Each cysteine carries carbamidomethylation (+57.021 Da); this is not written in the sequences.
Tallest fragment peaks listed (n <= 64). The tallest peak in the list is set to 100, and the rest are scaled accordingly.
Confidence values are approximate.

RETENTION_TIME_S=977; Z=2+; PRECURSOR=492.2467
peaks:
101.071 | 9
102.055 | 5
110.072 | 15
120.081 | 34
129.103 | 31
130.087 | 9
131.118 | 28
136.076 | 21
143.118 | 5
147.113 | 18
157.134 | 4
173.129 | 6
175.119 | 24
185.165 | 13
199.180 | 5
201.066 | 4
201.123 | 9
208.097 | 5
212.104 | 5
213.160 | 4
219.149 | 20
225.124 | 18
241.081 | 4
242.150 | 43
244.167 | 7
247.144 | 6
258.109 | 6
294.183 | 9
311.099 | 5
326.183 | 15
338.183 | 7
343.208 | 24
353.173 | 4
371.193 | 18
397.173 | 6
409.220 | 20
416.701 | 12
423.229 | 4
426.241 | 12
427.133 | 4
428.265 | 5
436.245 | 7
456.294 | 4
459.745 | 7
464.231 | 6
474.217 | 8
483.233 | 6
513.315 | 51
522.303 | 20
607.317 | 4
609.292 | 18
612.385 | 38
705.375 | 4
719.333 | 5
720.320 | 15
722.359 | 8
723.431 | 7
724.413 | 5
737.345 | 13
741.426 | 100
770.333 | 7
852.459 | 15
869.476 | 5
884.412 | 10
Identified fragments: 147.113 is y1, 294.183 is y2, 423.229 is y3, 609.292 is y5, 737.345 is y6, 884.412 is y7, 247.144 is b2, 129.103 is y1-H2O, 130.087 is y1-NH3, 719.333 is y6-H2O, 720.320 is y6-NH3, 219.149 is a2, 483.233 is parent-H2O²⁺, 101.071 is immonium Q, 102.055 is immonium E, 120.081 is immonium F
Proposed sequence: VFQGEEFK
How sure: firm, 99%
PTMs: none | Formula: C46H66N10O14 | Mass error: +2.9 ppm | Matched intensity: 25% | Bonds covered: 6 of 7 | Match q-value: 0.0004 | Observed mass: 982.479 Da | Order not fixed by the main ion series: G4-E5
Likely interfering peptide: LQEVGLPAR (2+), giving 175.119 is y1, 242.150 is b2, 343.208 is y3, 371.193 is b3, 456.294 is y4, 513.315 is y5, 612.385 is y6, 741.426 is y7

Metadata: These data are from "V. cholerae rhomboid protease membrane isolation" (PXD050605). Sample organism: Vibrio cholerae O1 biovar El Tor str. N16961. Cells lysed by French Press, membranes pelleted by ultracentrifugation, SDS-PAGE gel cut into 10 bands, in-gel trypsin digestion, nanoLC-MS/MS on Orbitrap Fusion Lumos, data-dependent acquisition. Sample conditions: strain: N16961; material: membrane fraction; fraction: gel band 10. Digested with trypsin. Spectra from Orbitrap Fusion Lumos.